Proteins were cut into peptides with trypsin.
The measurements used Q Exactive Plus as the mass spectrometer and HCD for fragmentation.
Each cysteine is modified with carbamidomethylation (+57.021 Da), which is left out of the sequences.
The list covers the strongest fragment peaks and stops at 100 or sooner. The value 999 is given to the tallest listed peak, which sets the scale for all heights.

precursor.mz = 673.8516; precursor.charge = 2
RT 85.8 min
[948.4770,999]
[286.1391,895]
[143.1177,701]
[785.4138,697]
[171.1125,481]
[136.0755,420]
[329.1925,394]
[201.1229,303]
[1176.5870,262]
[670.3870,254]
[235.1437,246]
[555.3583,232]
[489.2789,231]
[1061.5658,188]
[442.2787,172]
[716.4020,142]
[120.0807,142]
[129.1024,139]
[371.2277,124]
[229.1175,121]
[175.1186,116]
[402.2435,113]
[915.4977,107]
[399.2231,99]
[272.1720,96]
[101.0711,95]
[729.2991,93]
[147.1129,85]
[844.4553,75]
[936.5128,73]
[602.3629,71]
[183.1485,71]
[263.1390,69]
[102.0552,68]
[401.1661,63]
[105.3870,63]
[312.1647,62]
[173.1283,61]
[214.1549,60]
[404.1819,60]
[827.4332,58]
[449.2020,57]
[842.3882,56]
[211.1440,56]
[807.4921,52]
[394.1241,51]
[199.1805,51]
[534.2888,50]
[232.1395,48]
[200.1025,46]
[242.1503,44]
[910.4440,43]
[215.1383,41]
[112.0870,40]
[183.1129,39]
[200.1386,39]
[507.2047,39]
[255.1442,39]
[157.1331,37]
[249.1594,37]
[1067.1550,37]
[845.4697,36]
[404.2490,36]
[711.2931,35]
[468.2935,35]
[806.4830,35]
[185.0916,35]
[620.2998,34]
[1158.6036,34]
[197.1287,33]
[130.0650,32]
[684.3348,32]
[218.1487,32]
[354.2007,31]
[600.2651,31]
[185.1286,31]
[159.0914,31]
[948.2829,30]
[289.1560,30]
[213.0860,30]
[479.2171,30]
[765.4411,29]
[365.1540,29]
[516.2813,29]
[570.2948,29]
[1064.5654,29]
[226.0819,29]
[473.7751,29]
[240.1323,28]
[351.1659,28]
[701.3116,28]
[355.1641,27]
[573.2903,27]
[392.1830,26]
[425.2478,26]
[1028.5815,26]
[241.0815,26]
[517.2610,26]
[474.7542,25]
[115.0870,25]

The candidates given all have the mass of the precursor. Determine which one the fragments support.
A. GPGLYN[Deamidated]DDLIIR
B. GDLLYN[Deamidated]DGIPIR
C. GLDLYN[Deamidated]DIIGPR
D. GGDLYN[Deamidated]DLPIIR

Choose C, GLDLYN[Deamidated]DIIGPR. The matched b and y ions number 1 for A, 8 for B, 13 for C and 1 for D.

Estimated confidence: 0.99
Fragment matches: 112.0870 [imm R-NH3]; 136.0755 [imm Y]; 143.1177 [a2]; 171.1125 [b2]; 175.1186 [y1]; 201.1229 [int. LD-CO]; 229.1175 [int. LD]; 255.1442 [y2-NH3]; 272.1720 [y2]; 286.1391 [b3]; 312.1647 [y3-NH3]; 329.1925 [y3]; 371.2277 [a4]; 392.1830 [int. DLY]; 394.1241 [int. YN[Deamidated]D]; 399.2231 [b4]; 425.2478 [y4-NH3]; 442.2787 [y4]; 507.2047 [int. DLYN[Deamidated]]; 555.3583 [y5]; 670.3870 [y6]; 785.4138 [y7]; 948.4770 [y8]; 1061.5658 [y9]; 1176.5870 [y10]